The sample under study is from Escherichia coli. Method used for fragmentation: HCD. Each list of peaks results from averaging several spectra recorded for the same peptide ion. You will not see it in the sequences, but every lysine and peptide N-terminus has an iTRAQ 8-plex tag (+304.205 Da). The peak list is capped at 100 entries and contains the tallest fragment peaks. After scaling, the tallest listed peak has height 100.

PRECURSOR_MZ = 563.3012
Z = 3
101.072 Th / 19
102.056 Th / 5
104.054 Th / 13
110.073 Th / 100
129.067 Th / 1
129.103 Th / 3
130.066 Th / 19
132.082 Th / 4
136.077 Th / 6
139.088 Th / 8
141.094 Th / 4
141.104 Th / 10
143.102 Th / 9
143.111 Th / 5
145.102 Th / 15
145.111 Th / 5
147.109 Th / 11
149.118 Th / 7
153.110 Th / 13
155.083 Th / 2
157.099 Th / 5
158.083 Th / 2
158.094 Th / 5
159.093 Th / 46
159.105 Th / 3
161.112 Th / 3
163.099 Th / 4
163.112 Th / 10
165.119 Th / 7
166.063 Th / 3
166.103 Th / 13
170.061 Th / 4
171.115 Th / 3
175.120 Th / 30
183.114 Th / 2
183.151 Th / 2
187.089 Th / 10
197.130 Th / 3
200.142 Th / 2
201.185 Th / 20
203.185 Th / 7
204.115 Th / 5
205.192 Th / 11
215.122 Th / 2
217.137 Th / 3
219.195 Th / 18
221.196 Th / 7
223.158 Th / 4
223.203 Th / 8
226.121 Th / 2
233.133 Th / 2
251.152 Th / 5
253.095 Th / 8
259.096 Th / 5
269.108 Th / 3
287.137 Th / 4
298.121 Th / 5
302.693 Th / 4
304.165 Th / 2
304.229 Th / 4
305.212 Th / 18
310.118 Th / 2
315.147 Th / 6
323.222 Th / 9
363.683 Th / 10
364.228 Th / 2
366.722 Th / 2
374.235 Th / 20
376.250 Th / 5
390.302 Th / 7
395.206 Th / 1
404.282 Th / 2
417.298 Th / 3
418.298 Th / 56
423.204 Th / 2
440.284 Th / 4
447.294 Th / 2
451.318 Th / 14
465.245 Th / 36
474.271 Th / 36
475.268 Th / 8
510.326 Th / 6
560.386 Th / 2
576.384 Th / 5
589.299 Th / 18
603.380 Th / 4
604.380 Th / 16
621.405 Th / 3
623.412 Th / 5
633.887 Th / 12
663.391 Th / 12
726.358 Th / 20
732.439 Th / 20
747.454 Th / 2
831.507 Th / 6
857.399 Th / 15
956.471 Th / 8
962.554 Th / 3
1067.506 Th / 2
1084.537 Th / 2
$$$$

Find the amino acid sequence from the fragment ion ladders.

For the precursor at m/z 563.3012 in charge state 3+, the neutral mass is 1686.882 Da.

From a start of water plus a proton (19.018), the y ions read from the C-terminal end:
y1 175.120: +156.102 = R
y2 304.165: +129.045 = E
y4 474.271: +170.106 = a mass that would fit A + V, or G + L/I
y5 589.299: +115.028 = D
y6 726.358: +137.059 = H
y7 857.399: +131.041 = M
y8 956.471: +99.072 = V
y9 1084.537: +128.066 = Q
Subtract the last y ion from the whole peptide (MH+): 603.35 = a mass that would fit L/I + W, after taking off the terminal +304.21

b series from the N-terminal end, starting value H+ (1.007):
b1 418.298: +417.291 = L/I with the terminal +304.21
b2 604.380: +186.082 = W
b3 732.439: +128.059 = Q
b4 831.507: +99.068 = V
b5 962.554: +131.047 = M

Reading, N- to C-terminus: LWQVMHD(170.106 Da)ER (unresolved stretches are given as masses). L is written for L/I.

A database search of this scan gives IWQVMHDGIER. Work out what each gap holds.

- GI: calculated 170.106, observed 170.106
Calculated mass 1686.882 Da; observed 1686.882 Da.

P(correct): 99%
Identified fragments: 101.07 (imm. Q); 102.06 (imm. E); 104.05 (imm. M); 110.07 (imm. H); 158.09 (y1-NH3); 159.09 (imm. W); 171.12 (int(GI)); 175.12 (y1); 253.10 (int(HD)); 269.11 (int(MH)); 287.14 (y2-NH3); 304.17 (y2); 305.21 (tag ion); 310.12 (int(HDG)); 315.15 (int(WQ)); 363.68 (y6^2); 390.30 (a1); 418.30 (b1); 423.20 (int(HDGI)); 474.27 (y4); 475.27 (y4 13C); 576.38 (a2); 589.30 (y5); 604.38 (b2); 726.36 (y6); 732.44 (b3); 831.51 (b4); 857.40 (y7); 956.47 (y8); 962.55 (b5); 1067.51 (y9-NH3); 1084.54 (y9)